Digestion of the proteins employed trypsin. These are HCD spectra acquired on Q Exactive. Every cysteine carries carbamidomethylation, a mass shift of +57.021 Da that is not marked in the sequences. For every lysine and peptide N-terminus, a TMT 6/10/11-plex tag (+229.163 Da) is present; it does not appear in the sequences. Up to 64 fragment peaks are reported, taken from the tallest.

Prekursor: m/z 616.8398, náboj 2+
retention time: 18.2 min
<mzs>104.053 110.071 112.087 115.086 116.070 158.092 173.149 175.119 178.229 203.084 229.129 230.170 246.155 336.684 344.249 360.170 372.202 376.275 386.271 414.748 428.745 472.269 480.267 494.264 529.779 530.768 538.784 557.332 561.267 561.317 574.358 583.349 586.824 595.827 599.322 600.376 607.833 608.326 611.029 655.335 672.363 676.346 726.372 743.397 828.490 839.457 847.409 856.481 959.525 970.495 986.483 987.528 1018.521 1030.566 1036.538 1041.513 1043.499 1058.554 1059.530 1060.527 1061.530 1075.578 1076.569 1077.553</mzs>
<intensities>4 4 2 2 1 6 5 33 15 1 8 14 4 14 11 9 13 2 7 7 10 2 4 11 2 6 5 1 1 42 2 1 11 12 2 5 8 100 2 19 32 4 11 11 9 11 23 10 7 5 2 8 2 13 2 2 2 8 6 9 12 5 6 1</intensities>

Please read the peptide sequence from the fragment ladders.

Precursor at m/z 616.8398 and 2+, hence neutral mass 1231.665 Da.

The y ions, taken from the C-terminus, build up from water plus a proton (19.018):
y1 175.119: +156.101 = R
y2 246.155: +71.036 = A
y 561.317: +315.162 = a gap (residues unknown)
y 676.346: +115.029 = D
y 847.409: +171.063 = a gap consistent with G + N
The gap from the last y ion to the whole peptide (MH+) is 385.26, which corresponds to R with the terminal +229.16

b-ion series, N-terminus onward, starting at 1.007 (a proton):
b1 386.271: +385.264 = R with the terminal +229.16
b3 557.332: +171.061 = a gap consistent with G + N
b4 672.363: +115.031 = D
b5 743.397: +71.034 = A
b6 856.481: +113.084 = L/I
b7 987.528: +131.047 = M
b8 1058.554: +71.026 = A
Whole peptide (MH+, less water) minus the last b ion: 156.11 = R

These steps get as far as R(171.061 Da)DALMAR, leaving the gaps open. L = Leu or Ile.

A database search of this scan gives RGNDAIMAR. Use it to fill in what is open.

171.061 Da is GN, whose residues add up to 171.064.
The peptide's calculated mass is 1231.666 Da.

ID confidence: 0.99
Explained peaks:
ion	m/z
y1 +R	175.119
y2 +A	246.155
y5 +AIM	561.317
y6 +D	676.346
y8 +GN	847.409
b1 +R	386.271
b3 +GN	557.332
b4 +D	672.363
b4²⁺	336.684
b5 +A	743.397
b5²⁺	372.202
b6 +I	856.481
b6²⁺	428.745
b7 +M	987.528
b7²⁺	494.264
b8 +A	1058.554
b8²⁺	529.779
y1-NH3	158.092
y2-NH3	229.129
y3-NH3	360.170
y4-H2O	472.269
b4-NH3	655.335
b5-NH3	726.372
b6-NH3	839.457
b7-NH3	970.495
a6	828.490
a7	959.525
a8	1030.566
parent-H2O²⁺	607.833
parent-NH3²⁺	608.326
internal MA	203.084
immonium M	104.053
immonium R-NH3	112.087
intact tag	230.170